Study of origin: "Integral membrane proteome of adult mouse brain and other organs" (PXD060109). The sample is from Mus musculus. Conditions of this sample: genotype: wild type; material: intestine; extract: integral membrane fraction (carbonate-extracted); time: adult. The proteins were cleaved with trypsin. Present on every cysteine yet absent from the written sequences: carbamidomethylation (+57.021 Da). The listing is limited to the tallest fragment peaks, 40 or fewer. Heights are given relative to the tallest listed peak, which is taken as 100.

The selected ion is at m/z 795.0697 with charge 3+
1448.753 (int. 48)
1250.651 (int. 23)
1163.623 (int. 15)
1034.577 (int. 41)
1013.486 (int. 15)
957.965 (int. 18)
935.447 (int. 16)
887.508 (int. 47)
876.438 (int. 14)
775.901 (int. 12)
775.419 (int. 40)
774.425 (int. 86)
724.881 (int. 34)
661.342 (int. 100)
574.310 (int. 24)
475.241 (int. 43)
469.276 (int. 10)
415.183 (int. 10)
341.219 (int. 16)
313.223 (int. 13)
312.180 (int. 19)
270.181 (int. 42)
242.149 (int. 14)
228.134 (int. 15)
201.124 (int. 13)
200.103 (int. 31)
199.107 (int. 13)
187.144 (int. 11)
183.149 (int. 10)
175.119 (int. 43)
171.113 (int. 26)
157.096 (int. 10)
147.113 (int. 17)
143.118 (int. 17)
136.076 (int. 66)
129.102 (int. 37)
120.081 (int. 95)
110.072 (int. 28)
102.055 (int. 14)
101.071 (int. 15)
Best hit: VGLAQYSDTPTSEFLLSVYHR
Estimated confidence: confident, 99%
Not ruled out: nothing close
Mods: none; Elemental formula: C108H163N27O34; Precursor error: +0.7 ppm; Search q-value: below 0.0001; Species: Mus musculus; Measured neutral mass: 2382.187 Da; Residues the ladder does not order: V1-G2, S7-T9, P10-T11
Peak annotations:
175.119 → y(1)
312.180 → y(2)
475.241 → y(3)
574.310 → y(4)
661.342 → y(5)
774.425 → y(6)
887.508 → y(7)
1034.577 → y(8)
1163.623 → y(9)
1250.651 → y(10)
1448.753 → y(12)
724.881 → y(12)^2+
876.438 → y(15)^2+
957.965 → y(16)^2+
157.096 → b(2)
270.181 → b(3)
341.219 → b(4)
469.276 → b(5)
935.447 → b(9)
1013.486 → y(17)-17^2+
129.102 → a(2)
313.223 → a(4)
143.118 → int. GL-28
171.113 → int. GL
199.107 → int. TP
200.103 → int. AQ
201.124 → int. LS
242.149 → int. GLA
415.183 → int. DTPT
101.071 → Imm-Q
102.055 → Imm-E
110.072 → Imm-H
120.081 → Imm-F
136.076 → Imm-Y